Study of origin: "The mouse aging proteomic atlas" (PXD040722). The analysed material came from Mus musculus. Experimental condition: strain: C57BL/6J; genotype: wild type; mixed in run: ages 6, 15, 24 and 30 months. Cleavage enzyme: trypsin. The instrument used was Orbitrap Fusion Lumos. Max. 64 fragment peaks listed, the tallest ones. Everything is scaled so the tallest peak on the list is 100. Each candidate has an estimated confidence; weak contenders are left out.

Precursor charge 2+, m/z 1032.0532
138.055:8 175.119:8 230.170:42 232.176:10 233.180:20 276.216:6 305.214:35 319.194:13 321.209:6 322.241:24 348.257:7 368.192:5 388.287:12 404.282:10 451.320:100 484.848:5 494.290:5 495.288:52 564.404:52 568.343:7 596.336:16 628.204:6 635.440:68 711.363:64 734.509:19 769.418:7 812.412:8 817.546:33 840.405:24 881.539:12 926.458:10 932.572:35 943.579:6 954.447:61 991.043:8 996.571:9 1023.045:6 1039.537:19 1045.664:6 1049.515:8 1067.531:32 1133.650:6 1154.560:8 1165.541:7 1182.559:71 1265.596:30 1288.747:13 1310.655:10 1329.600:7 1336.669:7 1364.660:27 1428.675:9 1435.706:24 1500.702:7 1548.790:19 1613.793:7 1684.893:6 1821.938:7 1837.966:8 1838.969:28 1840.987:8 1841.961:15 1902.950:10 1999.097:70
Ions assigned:
| m/z | ion |
|---|---|
| 451.320 | y1 +K[TMTpro] |
| 564.404 | y2 +L |
| 635.440 | y3 +A |
| 734.509 | y4 +V |
| 881.539 | y5 +M[Oxidation] |
| 996.571 | y6 +D |
| 495.288 | b1 +[TMTpro]-W[Trp->Kynurenin] |
| 596.336 | b2 +T |
| 711.363 | b3 +D |
| 840.405 | b4 +E |
| 954.447 | b5 +N |
| 1067.531 | b6 +I |
| 1182.559 | b7 +D |
| 1329.600 | b8 +M[Oxidation] |
| 1428.675 | b9 +V |
| 817.546 | y5-CH4SO |
| 932.572 | y6-CH4SO |
| 1288.747 | y9-CH4SO |
| 1049.515 | b6-H2O |
| 1165.541 | b7-NH3 |
| 1265.596 | b8-CH4SO |
| 1364.660 | b9-CH4SO |
| 1435.706 | b10-CH4SO |
| 1548.790 | b11-CH4SO |
| 568.343 | a2 |
| 812.412 | a4 |
| 926.458 | a5 |
| 1039.537 | a6 |
| 1154.560 | a7 |
| 1023.045 | parent-H2O^2 |
| 305.214 | tag ion |
Leading candidate: [TMTpro]-W[Trp->Kynurenin]TDENIDM[Oxidation]VALK[TMTpro]
Confidence: 0.90
Mods: a TMTpro tag on the N-terminus, oxidation to kynurenine on W1, oxidation on M8 and a TMTpro tag on K12
Molecular formula: C78[13C]14H149N17[15N]4O29S
Calculated monoisotopic mass: 2062.0902 Da
Intensity explained: 69%
Protein match: Cytoplasmic dynein 1 heavy chain 1 (Dync1h1, Q9JHU4)
Residues: 2843-2854
Precursor neutral mass: 2062.092 Da